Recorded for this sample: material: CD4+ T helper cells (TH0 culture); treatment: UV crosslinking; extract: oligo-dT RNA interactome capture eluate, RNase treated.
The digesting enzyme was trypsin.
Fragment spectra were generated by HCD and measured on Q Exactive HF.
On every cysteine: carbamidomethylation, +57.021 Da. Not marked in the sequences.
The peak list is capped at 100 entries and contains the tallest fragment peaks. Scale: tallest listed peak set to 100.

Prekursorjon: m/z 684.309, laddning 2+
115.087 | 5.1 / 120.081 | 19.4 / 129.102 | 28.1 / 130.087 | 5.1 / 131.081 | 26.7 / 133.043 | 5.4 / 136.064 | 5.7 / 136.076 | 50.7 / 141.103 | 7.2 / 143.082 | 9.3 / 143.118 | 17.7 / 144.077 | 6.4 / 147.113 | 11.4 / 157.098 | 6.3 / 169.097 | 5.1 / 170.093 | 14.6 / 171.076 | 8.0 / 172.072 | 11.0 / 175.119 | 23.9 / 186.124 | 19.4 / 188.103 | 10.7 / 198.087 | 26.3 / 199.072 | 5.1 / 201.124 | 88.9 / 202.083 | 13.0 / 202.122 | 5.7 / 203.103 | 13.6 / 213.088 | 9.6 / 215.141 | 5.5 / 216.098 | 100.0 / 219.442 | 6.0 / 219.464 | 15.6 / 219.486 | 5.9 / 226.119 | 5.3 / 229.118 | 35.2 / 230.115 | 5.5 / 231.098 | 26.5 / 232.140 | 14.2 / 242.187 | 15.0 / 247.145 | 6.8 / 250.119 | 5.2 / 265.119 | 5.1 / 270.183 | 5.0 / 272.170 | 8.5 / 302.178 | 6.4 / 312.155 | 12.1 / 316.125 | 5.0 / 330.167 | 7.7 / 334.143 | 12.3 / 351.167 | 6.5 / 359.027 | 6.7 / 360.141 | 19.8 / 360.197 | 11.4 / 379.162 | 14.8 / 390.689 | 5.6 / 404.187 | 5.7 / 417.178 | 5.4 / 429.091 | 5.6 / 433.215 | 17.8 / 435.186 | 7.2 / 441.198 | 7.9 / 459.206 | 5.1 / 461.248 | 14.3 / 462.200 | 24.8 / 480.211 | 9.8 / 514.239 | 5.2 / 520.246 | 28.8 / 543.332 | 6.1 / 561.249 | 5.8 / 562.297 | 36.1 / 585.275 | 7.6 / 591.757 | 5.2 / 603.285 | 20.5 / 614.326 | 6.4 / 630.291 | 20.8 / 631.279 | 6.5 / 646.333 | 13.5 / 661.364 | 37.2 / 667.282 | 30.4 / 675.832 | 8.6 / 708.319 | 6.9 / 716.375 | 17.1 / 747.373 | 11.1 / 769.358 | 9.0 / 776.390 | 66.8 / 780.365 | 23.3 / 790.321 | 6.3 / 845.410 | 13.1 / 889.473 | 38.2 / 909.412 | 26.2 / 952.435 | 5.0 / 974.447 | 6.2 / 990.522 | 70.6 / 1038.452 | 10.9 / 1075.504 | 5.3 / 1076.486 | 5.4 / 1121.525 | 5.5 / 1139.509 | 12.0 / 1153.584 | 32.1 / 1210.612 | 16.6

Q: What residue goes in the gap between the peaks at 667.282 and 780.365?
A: That is a gap of 113.083, so it matches leucine or isoleucine (L/I) (residue mass 113.084).

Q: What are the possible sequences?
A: DITEEIM(+15.99)SGGGSR
Posterior probability: 0.99
Runners-up: nothing close

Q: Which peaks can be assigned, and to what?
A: 172.072 (internal GGG), 175.119 (y1), 201.124 (a2), 202.083 (internal SGG), 229.118 (b2), 312.155 (b3-H2O), 330.167 (b3), 334.143 (y7²⁺), 360.141 (internal TEE), 390.689 (y8²⁺), 433.215 (y5), 441.198 (b4-H2O), 459.206 (b4), 520.246 (y6), 561.249 (y11-H2O²⁺), 603.285 (y7-CH4SO), 667.282 (y7), 780.365 (y8), 845.410 (y9-CH4SO), 909.412 (y9), 974.447 (y10-CH4SO), 1038.452 (y10), 1075.504 (y11-CH4SO), 1139.509 (y11)

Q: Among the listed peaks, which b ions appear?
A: b2, b3 and b4.

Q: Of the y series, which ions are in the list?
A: y1, y5, y6, y7, y8, y9, y10 and y11.